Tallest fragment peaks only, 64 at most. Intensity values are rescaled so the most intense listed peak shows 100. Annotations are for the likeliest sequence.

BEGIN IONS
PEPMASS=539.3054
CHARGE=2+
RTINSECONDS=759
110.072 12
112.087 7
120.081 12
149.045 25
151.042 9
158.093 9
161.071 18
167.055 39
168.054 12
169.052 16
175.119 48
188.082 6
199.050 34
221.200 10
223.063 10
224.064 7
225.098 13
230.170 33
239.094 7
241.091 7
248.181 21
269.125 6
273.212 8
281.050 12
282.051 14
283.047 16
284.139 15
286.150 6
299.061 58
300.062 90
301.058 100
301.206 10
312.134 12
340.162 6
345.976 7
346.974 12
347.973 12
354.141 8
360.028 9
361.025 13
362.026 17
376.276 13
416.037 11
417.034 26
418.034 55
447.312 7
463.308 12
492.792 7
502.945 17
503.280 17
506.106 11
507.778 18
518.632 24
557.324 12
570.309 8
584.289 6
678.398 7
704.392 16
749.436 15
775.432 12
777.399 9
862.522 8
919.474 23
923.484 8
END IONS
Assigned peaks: 112.087 imm. R-17; 120.081 imm. F; 158.093 y1-17; 175.119 y1; 230.170 intact tag; 273.212 a1; 286.150 y2-17; 301.206 b1; 557.324 b4; 704.392 b5; 775.432 b6; 777.399 y7
Possible identities: {"[+229.1629]-AAQGFAQR": 0.75}
Measured neutral mass: 1076.596 Da

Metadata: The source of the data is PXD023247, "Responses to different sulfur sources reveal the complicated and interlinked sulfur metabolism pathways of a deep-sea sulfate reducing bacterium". Sample organism: Oceanidesulfovibrio marinus. Recorded for this sample: run type: fraction series; strain: CS1; material: cells. Cleavage enzyme: trypsin. Recorded with HCD fragmentation (instrument: Q Exactive Plus).